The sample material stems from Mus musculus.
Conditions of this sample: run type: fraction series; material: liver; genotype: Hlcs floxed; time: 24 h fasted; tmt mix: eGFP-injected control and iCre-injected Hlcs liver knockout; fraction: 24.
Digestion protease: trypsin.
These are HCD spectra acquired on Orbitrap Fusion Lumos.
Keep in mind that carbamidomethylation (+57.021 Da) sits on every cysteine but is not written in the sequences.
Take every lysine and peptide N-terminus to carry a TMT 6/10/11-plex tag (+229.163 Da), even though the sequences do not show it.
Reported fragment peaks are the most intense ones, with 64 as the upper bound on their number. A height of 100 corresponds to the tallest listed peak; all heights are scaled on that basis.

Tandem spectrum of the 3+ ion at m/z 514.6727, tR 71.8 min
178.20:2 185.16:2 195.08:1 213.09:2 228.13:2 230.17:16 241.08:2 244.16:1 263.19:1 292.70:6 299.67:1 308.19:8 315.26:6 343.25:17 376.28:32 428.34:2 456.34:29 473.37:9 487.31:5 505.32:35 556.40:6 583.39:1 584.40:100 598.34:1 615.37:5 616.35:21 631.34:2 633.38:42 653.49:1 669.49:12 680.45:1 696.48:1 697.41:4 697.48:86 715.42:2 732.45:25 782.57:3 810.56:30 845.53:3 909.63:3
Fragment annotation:
VQ internal: 228.13
intact tag: 230.17
y2-H2O(2+): 244.16
y3-H2O(2+): 308.19
a1: 315.26
b1: 343.25
y1: 376.28
a2: 428.34
b2: 456.34
y2-H2O: 487.31
y2: 505.32
a3: 556.40
b3: 584.40
y3-H2O: 615.37
y3-NH3: 616.35
y3: 633.38
a4: 669.49
b4-NH3: 680.45
b4: 697.48
y4-NH3: 715.42
y4: 732.45
a5: 782.57
b5: 810.56
y5: 845.53
b6: 909.63
Top hit: IIQLLVQEK
Assignment confidence: secure, 99%
Runners-up: none
Modified residues: only the fixed ones; Calculated mass: 1540.9958 Da; Mass error: +0.3 ppm; Explained intensity: 93%; Neutral mass: 1540.996 Da